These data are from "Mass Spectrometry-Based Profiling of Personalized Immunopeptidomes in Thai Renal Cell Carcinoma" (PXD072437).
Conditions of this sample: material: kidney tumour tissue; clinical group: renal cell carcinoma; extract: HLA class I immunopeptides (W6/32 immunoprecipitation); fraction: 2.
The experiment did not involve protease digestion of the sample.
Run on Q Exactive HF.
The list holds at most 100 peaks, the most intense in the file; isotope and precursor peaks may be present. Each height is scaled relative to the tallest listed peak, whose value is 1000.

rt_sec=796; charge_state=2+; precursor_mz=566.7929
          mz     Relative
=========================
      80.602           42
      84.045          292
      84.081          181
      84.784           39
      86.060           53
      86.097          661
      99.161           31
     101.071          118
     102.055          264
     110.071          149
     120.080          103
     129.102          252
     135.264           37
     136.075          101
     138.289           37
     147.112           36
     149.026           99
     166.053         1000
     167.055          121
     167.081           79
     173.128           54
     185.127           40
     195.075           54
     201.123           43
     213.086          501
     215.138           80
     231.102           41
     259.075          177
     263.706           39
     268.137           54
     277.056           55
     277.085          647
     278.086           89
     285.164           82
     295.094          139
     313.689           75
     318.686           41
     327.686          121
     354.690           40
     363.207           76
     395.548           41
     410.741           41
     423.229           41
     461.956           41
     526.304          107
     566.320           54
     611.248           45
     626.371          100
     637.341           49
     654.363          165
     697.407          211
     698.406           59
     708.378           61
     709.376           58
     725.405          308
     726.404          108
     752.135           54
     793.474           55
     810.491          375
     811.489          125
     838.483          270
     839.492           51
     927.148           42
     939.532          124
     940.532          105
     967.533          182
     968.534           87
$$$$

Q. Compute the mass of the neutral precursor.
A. 1131.571 Da. Working: subtract the proton mass 1.00728 from the m/z, then multiply by 2.

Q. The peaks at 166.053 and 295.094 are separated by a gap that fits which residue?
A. Here the gap is 129.041, a match for glutamate (E) with its residue mass of 129.043.

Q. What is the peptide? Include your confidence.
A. QRLQQALEM[+15.9949]
Reliability: 0.85
Could also be: RAALNQALEM[+15.9949], 0.10
More than one sequence is compatible with the scan.

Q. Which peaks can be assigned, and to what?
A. 84.045: imm. E-H2O; 86.097: imm. L/I; 101.071: a1+; 102.055: imm. E; 166.053: y1+; 167.055: y1+ iso1; 185.127: internal AL; 268.137: b2-NH3+; 277.085: y2-H2O+; 278.086: y2-H2O+ iso1; 285.164: b2+; 295.094: y2+; 318.686: b5-H2O++; 327.686: b5++; 354.690: b6-NH3++; 363.207: b6++; 410.741: b7-H2O++; 526.304: b4+; 626.371: a5+; 637.341: b5-NH3+; 654.363: b5+; 697.407: a6+; 698.406: a6+ iso1; 708.378: b6-NH3+; 725.405: b6+; 726.404: b6+ iso1; 810.491: a7+; 811.489: a7+ iso1; 838.483: b7+; 839.492: b7+ iso1; 939.532: a8+; 940.532: a8+ iso1; 967.533: b8+; 968.534: b8+ iso1